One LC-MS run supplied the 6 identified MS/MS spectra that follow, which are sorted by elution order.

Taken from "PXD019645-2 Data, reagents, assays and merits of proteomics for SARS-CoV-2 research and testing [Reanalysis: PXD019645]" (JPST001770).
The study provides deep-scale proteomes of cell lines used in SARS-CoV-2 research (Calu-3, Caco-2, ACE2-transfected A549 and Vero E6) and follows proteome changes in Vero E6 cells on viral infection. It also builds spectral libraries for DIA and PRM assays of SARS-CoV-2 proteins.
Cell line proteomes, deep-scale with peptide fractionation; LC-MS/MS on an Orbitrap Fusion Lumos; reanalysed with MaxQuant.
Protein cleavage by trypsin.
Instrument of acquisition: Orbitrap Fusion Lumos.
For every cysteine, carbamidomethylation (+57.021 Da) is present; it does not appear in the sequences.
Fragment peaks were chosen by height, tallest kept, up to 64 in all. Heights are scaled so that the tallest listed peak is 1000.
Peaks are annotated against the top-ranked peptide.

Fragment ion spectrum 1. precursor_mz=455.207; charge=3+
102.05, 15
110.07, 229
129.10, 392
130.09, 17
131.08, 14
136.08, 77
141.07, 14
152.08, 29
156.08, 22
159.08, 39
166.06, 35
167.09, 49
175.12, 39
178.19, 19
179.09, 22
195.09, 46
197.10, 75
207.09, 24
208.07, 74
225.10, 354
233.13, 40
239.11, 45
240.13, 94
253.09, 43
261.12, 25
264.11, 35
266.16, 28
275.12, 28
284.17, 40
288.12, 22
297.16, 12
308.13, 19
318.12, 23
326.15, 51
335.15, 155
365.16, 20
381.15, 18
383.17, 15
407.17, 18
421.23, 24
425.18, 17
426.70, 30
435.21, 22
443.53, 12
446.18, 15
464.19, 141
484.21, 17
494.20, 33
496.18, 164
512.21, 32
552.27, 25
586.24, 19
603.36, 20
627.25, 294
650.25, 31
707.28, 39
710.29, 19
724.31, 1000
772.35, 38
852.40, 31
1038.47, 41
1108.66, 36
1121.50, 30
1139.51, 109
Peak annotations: 175.12 [y1 +R]; 335.15 [y2 +C]; 464.19 [y3 +E]; 627.25 [y4 +Y]; 724.31 [y5 +P]; 852.40 [y6 +K]; 426.70 [y6++]; 1038.47 [y8 +GE]; 1139.51 [y9 +T]; 225.10 [b2 +SH]; 326.15 [b3 +T]; 383.17 [b4 +G]; 512.21 [b5 +E]; 318.12 [y2-NH3]; 446.18 [y3-H2O]; 707.28 [y5-NH3]; 1121.50 [y9-H2O]; 207.09 [b2-H2O]; 308.13 [b3-H2O]; 365.16 [b4-H2O]; 494.20 [b5-H2O]; 586.24 [b10-H2O++]; 197.10 [a2]; 484.21 [a5]; 131.08 [int(TG-CO)]; 141.07 [int(TG-H2O)]; 159.08 [int(TG)]; 233.13 [int(PY-CO)]; 239.11 [int(HT)]; 261.12 [int(PY)]; 288.12 [int(TGE)]; 425.18 [int(HTGE)]; 102.05 [immonium E]; 110.07 [immonium H]; 136.08 [immonium Y]
Suggested sequence: SHTGEKPYECR (confident)
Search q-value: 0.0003
Probably co-isolated: HDQDPGYMHHK (3+), giving 253.09 [b2]; 284.17 [y2]; 381.15 [b3]; 421.23 [y3]; 496.18 [b4]; 552.27 [y4]; 650.25 [b6]; 772.35 [y6]

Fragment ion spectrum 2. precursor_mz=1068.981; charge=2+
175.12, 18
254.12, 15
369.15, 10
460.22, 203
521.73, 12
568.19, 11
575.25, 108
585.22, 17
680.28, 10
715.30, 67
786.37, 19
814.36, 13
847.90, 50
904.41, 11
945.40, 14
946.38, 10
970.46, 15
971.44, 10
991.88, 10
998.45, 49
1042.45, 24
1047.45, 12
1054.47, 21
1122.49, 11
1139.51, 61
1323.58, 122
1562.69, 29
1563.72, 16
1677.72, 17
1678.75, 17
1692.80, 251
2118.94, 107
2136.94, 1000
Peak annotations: 175.12 [y1 +R]; 460.22 [y6]; 575.25 [y7 +D]; 945.40 [y11]; 1042.45 [y12 +P]; 521.73 [y12++]; 1139.51 [y13 +P]; 1323.58 [y15 +PS]; 1692.80 [y18 +NRV]; 904.41 [y19++ +D]; 715.30 [b6]; 814.36 [b7 +V]; 998.45 [b9 +PS]; 1562.69 [b15]; 1677.72 [b16 +D]; 1122.49 [y13-NH3]; 786.37 [a7]; 970.46 [a9]; 2136.94 [p]
Suggested sequence: (ac)-ASEDNRVPSPPPTGDDGGGGGR (fairly confident)
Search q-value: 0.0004

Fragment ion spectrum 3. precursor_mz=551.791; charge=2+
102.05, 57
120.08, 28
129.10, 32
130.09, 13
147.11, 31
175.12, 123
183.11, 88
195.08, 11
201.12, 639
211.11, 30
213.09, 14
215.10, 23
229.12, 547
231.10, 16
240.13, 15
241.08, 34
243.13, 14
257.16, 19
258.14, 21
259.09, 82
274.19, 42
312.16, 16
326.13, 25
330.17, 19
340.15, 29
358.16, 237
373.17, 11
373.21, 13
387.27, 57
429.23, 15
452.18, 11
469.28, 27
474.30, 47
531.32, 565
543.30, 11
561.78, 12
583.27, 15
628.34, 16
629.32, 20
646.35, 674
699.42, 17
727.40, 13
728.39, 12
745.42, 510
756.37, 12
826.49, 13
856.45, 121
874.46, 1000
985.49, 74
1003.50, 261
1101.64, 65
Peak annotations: 175.12 [y1 +R]; 274.19 [y2 +V]; 387.27 [y3 +L]; 474.30 [y4 +S]; 531.32 [y5 +G]; 646.35 [y6 +D]; 745.42 [y7 +V]; 373.21 [y7++]; 874.46 [y8 +E]; 1003.50 [y9 +E]; 229.12 [b2 +VE]; 358.16 [b3 +E]; 257.16 [y2-NH3]; 628.34 [y6-H2O]; 629.32 [y6-NH3]; 727.40 [y7-H2O]; 728.39 [y7-NH3]; 856.45 [y8-H2O]; 985.49 [y9-H2O]; 211.11 [b2-H2O]; 340.15 [b3-H2O]; 201.12 [a2]; 330.17 [a3]; 215.10 [int(VD)]; 231.10 [int(EE-CO)]; 240.13 [int(GSL-H2O)]; 241.08 [int(EE-H2O)]; 258.14 [int(GSL)]; 259.09 [int(EE)]; 373.17 [int(DGSL)]; 102.05 [immonium E]
Suggested sequence: VEEVDGSLVR (confident)
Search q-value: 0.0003

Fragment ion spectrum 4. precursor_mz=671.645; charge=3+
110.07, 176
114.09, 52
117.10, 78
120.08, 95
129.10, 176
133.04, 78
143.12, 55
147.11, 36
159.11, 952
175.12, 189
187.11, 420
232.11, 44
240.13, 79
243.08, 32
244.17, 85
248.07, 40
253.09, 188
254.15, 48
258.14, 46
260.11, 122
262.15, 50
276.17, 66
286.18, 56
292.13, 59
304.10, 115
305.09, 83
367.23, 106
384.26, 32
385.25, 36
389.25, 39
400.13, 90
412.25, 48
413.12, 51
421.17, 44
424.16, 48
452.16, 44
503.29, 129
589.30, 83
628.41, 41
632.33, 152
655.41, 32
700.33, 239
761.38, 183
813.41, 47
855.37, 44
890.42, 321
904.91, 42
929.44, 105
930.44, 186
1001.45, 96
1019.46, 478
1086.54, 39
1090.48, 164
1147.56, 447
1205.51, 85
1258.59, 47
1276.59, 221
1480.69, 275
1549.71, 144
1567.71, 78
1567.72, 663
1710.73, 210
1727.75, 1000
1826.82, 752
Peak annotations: 175.12 [y1 +R]; 276.17 [y2 +T]; 389.25 [y3 +L]; 503.29 [y4 +N]; 632.33 [y5 +E]; 761.38 [y6 +E]; 890.42 [y7 +E]; 1019.46 [y8 +E]; 1147.56 [y9 +K]; 1276.59 [y10 +E]; 1480.69 [y12 +GF]; 1567.72 [y13 +S]; 1727.75 [y14 +C]; 1826.82 [y15 +V]; 187.11 [b2 +SV]; 286.18 [b3 +V]; 1001.45 [y8-H2O]; 1258.59 [y10-H2O]; 1549.71 [y13-H2O]; 1710.73 [y14-NH3]; 855.37 [y14-H2O++]; 904.91 [y15-H2O++]; 159.11 [a2]; 232.11 [int(VC-CO)]; 248.07 [int(CS)]; 260.11 [int(VC)]; 292.13 [int(SGF)]; 305.09 [int(CSG)]; 421.17 [int(SGFE)]; 452.16 [int(CSGF)]; 120.08 [immonium F]; 133.04 [immonium C(cam)]
Suggested sequence: SVVCSGFEKEEEENLTR (confident)
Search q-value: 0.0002

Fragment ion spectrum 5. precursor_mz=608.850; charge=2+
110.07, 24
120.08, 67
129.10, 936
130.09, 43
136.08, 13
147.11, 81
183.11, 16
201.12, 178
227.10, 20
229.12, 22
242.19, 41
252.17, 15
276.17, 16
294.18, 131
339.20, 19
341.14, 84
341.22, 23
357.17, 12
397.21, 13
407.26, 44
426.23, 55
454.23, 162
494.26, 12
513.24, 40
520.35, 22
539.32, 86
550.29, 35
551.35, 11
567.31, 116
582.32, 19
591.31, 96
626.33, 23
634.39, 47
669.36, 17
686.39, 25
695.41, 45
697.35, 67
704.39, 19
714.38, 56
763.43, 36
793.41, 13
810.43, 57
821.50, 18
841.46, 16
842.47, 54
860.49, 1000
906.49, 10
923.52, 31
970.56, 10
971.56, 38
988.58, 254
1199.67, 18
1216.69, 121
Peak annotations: 147.11 [y1 +K]; 294.18 [y2 +F]; 407.26 [y3 +L]; 520.35 [y4 +L]; 634.39 [y5 +N]; 763.43 [y6 +E]; 860.49 [y7 +P]; 988.58 [y8 +K]; 229.12 [b2 +DL]; 697.35 [b6]; 810.43 [b7 +L]; 923.52 [b8 +L]; 129.10 [y1-H2O]; 130.09 [y1-NH3]; 276.17 [y2-H2O]; 842.47 [y7-H2O]; 971.56 [y8-NH3]; 339.20 [b3-H2O]; 793.41 [b7-NH3]; 397.21 [b7-NH3++]; 906.49 [b8-NH3]; 201.12 [a2]; 669.36 [a6]; 1216.69 [p]; 227.10 [int(PE)]; 242.19 [int(LK)]; 341.14 [int(PEN)]; 341.22 [int(NLL)]; 357.17 [int(ENL)]; 454.23 [int(PENL)]; 567.31 [int(PENLL)]; 714.38 [int(PENLLF)]; 120.08 [immonium F]
Suggested sequence: DLKPENLLFK (confident)
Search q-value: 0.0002

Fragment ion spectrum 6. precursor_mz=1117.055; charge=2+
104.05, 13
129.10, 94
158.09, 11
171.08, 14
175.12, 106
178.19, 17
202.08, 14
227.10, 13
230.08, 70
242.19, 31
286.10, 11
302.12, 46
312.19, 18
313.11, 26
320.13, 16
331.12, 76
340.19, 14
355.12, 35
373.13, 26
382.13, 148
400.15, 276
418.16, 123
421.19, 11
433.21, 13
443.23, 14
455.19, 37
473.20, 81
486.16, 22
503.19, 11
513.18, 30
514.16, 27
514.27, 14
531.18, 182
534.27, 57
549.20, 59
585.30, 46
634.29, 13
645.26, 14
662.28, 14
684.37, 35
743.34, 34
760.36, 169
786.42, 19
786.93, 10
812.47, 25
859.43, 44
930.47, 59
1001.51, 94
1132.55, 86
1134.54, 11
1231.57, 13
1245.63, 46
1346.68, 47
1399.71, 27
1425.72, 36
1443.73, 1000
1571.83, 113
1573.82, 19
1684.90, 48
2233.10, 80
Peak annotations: 175.12 [y1 +R]; 421.19 [y3 +MD]; 534.27 [y4 +I]; 760.36 [y6 +PE]; 859.43 [y7 +V]; 930.47 [y8 +A]; 1001.51 [y9 +A]; 1132.55 [y10 +M]; 1245.63 [y11 +L]; 1346.68 [y12 +T]; 158.09 [y1-NH3]; 743.34 [y6-NH3]; 2233.10 [p]; 340.19 [int(PEI)]; 104.05 [immonium M]
Suggested sequence: GDCTVLKP(ox)TLMAAVPEIMDR (confident)